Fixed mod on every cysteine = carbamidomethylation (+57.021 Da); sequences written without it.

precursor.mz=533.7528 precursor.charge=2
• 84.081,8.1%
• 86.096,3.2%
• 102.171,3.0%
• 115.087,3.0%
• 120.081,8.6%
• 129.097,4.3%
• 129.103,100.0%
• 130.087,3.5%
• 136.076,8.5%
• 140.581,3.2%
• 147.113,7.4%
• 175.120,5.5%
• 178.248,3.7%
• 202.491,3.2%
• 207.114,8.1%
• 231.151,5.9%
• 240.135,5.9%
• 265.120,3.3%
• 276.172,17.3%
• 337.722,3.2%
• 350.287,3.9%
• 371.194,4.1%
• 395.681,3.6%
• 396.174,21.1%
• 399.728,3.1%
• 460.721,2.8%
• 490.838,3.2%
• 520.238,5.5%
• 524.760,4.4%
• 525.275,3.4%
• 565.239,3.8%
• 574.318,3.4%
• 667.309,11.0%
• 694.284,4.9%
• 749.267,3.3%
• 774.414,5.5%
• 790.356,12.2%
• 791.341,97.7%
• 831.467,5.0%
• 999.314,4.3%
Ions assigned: none made
Hits: no confident match

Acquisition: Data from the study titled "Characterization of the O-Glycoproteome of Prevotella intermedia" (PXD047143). Species sampled: Prevotella intermedia ATCC 25611 = DSM 20706. The sample: strain: ATCC 25611. Protein cleavage by trypsin. Acquired on Orbitrap Fusion Lumos.